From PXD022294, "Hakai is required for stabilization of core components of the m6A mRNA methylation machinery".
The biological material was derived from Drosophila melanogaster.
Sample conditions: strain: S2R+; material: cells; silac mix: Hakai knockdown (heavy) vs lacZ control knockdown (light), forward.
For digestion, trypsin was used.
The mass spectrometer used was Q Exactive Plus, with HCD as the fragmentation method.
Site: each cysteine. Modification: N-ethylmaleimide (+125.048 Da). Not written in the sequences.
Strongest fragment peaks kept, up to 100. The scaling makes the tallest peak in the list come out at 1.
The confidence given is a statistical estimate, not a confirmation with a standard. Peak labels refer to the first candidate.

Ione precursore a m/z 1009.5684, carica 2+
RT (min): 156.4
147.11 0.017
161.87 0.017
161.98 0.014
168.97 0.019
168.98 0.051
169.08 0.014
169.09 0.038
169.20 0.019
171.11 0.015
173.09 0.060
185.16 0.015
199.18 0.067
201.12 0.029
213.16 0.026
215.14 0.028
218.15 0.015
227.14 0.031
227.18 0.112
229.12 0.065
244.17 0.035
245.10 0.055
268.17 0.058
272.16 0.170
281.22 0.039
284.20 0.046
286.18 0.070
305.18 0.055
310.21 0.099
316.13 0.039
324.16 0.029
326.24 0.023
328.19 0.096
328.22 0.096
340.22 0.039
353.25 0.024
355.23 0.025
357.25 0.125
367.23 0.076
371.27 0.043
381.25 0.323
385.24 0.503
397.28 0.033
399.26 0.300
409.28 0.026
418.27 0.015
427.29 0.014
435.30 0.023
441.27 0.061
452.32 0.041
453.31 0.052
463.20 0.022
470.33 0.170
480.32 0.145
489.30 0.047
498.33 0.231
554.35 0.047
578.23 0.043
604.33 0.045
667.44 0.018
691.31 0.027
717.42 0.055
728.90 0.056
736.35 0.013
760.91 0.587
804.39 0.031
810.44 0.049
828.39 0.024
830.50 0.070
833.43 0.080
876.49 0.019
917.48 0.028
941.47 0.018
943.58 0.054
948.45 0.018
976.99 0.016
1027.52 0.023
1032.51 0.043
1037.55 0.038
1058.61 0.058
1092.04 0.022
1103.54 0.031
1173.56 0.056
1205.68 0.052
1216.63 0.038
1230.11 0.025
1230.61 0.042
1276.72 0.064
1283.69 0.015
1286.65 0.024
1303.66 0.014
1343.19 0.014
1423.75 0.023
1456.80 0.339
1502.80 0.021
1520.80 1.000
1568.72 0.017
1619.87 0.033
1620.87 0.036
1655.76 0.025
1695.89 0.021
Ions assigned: 147.11 [y1], 218.15 [y2], 305.18 [y3], 418.27 [y4], 489.30 [y5], 604.33 [y6], 717.42 [y7], 830.50 [y8], 943.58 [y9], 1058.61 [y10], 1205.68 [y11], 1276.72 [y12], 1423.75 [y13], 1520.80 [y14], 760.91 [y14++], 1619.87 [y15], 810.44 [y15++], 227.18 [b2], 328.22 [b3], 399.26 [b4], 498.33 [b5], 201.12 [y2-NH3], 1456.80 [y14-CH4SO], 1502.80 [y14-H2O], 728.90 [y14-CH4SO++], 310.21 [b3-H2O], 381.25 [b4-H2O], 480.32 [b5-H2O], 199.18 [a2], 371.27 [a4], 470.33 [a5], 171.11 [int(AV)], 173.09 [int(TA)], 215.14 [int(LT)], 229.12 [int(DI)], 245.10 [int(PM(ox))], 268.17 [int(AVP)], 272.16 [int(TAV)], 286.18 [int(LTA)], 316.13 [int(PM(ox)A)], 385.24 [int(LTAV)], 463.20 [int(PM(ox)AF)], 578.23 [int(PM(ox)AFD)], 691.31 [int(PM(ox)AFDI)], 1620.87 [y15 M+1]
Best candidate: ILTAVPM(ox)AFDIIIDAISAK
Assignment confidence: confident, 99%
Modifications: oxidation on M7; Formula: C93H156N20O27S; Calculated mass: 2017.1170 Da; Error: +2.6 ppm; Matched intensity: 75%; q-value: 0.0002; Protein: LD10456p (Tif-IA, Q9V9M6); Protein positions: 176-194